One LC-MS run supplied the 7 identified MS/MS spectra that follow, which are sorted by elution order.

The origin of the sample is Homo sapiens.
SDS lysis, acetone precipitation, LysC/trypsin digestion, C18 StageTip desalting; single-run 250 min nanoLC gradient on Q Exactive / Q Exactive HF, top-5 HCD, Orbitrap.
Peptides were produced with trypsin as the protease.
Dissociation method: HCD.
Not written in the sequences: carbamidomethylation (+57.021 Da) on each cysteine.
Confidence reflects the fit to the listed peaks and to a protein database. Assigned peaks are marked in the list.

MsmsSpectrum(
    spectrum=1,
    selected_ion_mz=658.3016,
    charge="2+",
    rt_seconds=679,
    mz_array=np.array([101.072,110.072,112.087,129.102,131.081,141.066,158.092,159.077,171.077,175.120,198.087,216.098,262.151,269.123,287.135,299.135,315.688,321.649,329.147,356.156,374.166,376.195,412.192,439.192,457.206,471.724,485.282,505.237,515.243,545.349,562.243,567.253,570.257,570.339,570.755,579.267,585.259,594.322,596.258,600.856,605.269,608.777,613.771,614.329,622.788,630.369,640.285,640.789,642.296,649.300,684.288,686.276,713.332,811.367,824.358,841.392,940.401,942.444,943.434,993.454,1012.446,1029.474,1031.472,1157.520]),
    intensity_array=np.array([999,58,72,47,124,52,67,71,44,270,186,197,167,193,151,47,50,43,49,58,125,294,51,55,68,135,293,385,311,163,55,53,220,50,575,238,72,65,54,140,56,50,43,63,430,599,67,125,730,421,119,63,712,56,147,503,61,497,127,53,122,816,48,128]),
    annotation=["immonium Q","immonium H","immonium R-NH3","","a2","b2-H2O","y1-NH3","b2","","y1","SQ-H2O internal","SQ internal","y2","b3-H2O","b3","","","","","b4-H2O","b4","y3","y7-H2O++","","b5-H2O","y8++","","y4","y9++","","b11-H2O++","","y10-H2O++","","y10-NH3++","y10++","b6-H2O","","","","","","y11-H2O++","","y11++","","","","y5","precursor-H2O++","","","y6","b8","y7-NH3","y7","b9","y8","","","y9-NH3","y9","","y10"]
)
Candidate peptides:
1) ASQSTQAHENSR	fairly confident

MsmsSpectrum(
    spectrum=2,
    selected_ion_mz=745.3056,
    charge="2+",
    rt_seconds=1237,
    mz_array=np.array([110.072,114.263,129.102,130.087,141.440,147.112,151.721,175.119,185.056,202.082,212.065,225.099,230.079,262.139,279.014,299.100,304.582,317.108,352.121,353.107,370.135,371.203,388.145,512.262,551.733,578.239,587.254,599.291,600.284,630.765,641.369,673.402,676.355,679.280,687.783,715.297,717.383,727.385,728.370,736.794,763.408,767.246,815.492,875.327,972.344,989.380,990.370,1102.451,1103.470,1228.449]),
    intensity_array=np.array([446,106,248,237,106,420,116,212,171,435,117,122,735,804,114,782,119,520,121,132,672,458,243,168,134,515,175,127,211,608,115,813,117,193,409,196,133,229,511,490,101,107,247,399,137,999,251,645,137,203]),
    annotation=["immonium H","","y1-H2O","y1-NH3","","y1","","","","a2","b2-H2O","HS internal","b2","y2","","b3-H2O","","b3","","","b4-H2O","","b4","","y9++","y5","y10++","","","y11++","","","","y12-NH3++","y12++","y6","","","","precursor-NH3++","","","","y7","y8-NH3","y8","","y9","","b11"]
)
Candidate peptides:
1) DNSALNCHSNDDK	confident

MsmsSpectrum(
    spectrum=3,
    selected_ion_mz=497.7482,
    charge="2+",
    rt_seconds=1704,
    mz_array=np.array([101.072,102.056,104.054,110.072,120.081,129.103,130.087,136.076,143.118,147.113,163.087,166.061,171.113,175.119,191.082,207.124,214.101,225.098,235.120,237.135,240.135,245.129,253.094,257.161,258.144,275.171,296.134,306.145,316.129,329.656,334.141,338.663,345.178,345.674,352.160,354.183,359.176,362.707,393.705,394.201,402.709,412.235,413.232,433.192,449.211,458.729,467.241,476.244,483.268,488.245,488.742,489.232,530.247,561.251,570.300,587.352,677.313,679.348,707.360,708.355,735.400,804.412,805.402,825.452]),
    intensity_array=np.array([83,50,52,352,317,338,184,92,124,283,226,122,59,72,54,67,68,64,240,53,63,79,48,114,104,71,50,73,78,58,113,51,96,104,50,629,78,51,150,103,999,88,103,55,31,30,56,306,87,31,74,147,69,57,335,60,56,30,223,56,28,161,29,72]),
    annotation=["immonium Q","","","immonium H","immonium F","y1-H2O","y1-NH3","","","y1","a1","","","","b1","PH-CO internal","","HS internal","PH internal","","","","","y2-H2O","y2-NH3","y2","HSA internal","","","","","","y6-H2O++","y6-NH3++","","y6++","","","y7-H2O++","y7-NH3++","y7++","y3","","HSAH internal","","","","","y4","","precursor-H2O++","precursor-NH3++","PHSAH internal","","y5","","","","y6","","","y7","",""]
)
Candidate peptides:
1) [+43.0058]-FPHSAHQK	confident

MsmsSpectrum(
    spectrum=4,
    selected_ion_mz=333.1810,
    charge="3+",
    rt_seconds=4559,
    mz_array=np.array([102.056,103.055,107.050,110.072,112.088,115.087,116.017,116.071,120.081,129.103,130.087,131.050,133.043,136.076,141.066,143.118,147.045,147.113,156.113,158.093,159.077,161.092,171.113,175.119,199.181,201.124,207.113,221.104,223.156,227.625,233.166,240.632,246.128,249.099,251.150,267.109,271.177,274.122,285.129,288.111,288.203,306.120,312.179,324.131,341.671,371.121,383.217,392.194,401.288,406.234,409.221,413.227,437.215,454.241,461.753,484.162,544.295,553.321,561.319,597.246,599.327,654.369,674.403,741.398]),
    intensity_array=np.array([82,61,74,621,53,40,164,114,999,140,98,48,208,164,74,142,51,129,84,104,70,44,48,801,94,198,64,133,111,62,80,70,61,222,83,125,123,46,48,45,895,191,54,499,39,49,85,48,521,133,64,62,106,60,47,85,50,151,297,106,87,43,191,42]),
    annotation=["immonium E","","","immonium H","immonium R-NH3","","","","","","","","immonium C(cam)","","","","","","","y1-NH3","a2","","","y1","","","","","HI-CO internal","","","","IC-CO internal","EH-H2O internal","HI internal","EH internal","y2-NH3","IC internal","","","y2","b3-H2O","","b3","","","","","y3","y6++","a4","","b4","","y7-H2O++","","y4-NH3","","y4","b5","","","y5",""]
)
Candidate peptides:
1) GEHICLIR	confident

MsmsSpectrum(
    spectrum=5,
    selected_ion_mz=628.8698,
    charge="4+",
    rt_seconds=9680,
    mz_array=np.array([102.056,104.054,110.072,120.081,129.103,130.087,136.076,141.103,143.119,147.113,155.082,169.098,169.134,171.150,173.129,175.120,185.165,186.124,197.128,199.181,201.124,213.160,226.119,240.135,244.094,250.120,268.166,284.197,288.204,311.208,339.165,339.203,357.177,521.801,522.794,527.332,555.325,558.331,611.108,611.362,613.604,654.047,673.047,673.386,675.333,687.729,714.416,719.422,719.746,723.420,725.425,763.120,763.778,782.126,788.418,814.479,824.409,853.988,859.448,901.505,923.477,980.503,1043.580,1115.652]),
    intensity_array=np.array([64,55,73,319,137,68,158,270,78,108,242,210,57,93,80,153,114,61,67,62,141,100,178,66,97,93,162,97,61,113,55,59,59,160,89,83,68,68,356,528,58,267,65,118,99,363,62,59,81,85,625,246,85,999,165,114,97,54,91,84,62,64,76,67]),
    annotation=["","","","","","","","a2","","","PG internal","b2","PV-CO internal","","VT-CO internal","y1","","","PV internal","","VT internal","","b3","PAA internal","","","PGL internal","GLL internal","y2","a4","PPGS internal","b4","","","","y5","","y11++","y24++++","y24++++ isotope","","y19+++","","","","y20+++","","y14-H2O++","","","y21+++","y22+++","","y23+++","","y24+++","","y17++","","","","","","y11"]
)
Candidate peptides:
1) APGLLTPRPPGSPRPPPPVTPAALR	fairly confident

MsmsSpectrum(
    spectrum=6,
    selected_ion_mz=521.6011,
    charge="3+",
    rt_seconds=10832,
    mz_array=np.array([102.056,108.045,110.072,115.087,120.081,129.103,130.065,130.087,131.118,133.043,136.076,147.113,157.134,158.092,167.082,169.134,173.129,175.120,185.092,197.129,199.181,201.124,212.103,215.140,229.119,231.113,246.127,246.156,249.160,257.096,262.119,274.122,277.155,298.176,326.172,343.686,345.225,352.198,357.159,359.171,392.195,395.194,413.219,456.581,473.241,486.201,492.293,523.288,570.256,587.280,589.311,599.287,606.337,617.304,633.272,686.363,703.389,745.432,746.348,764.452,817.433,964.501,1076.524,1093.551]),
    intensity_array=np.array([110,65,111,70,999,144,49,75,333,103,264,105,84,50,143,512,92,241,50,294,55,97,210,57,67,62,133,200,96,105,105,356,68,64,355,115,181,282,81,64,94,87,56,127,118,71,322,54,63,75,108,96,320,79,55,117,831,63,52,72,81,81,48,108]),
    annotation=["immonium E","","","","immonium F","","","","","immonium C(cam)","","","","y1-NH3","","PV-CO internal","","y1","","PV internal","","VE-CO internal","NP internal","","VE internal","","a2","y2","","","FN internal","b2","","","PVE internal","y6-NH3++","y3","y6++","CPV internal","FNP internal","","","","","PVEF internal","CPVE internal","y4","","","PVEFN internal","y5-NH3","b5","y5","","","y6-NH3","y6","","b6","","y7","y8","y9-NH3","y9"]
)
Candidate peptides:
1) ICPVEFNPNFVAR	confident

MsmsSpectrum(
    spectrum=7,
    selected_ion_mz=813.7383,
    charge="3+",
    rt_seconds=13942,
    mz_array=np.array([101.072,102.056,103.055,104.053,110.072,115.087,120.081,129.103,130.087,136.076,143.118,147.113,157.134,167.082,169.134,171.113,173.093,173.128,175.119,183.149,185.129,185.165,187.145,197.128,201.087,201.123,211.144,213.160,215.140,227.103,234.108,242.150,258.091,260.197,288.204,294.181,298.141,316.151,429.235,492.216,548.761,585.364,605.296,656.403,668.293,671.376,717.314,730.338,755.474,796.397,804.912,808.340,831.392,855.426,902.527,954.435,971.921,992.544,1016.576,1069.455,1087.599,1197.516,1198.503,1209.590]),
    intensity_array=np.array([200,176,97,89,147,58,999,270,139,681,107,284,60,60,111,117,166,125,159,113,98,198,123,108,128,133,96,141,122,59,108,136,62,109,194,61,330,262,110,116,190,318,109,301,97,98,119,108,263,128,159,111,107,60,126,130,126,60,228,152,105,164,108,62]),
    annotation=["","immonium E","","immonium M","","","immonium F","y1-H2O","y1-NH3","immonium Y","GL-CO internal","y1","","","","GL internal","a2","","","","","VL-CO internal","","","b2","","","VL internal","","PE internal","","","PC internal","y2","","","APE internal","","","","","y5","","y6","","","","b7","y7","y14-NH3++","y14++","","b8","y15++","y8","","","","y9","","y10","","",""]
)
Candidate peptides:
1) AEN[+0.9840]GLLMTPCYTANFVAPEVLK	confident